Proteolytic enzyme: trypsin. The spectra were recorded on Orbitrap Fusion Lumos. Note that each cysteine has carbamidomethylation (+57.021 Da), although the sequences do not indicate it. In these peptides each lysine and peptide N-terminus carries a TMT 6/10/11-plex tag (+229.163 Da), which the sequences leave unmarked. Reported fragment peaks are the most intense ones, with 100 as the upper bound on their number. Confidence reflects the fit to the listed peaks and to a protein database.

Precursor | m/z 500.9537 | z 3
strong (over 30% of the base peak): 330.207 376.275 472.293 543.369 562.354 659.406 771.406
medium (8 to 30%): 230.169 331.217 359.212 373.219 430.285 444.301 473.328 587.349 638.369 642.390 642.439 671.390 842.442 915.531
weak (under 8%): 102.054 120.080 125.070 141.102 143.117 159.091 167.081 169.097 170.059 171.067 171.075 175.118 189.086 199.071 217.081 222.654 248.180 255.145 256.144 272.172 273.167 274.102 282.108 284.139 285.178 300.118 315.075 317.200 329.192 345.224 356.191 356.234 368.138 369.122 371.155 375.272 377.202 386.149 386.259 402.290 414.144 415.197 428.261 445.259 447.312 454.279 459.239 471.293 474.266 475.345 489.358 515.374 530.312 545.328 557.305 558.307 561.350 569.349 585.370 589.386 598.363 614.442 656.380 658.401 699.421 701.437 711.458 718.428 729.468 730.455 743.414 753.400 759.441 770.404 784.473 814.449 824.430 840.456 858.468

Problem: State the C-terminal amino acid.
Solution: K = lysine.

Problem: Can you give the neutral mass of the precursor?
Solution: That works out to 1499.839 Da: (m/z − 1.00728) × 3.

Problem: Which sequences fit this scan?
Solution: EIPSDAPWK (near certain, 99%)

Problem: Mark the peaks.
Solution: {"imm E": 102.054, "internal-AP-CO": 141.102, "imm W": 159.091, "internal-AP": 169.097, "cleaved tag": 230.169, "internal-PW-CO": 256.144, "y2-NH3++": 273.167, "internal-SDA": 274.102, "internal-PSD-H2O": 282.108, "internal-PW": 284.139, "internal-PSD": 300.118, "y3++": 330.207, "a1": 331.217, "b1": 359.212, "internal-PSDA": 371.155, "y1": 376.275, "a2": 444.301, "b2": 472.293, "y2-NH3": 545.328, "y2": 562.354, "b3": 569.349, "b4-H2O": 638.369, "b4": 656.380, "y3": 659.406, "a5": 743.414, "b5-H2O": 753.400, "b5": 771.406, "a6": 814.449, "b6-H2O": 824.430, "b6": 842.442}
Another precursor seems to contribute: TVLVSEGIVTPR, charge 3, m/z 500.64; its peaks: y1 175.118, y2 272.172, y3 373.219, b2 430.285, b3 543.369, y5 585.370, y6 642.390, b4 642.439, b5 729.468, y8 858.468, b7 915.531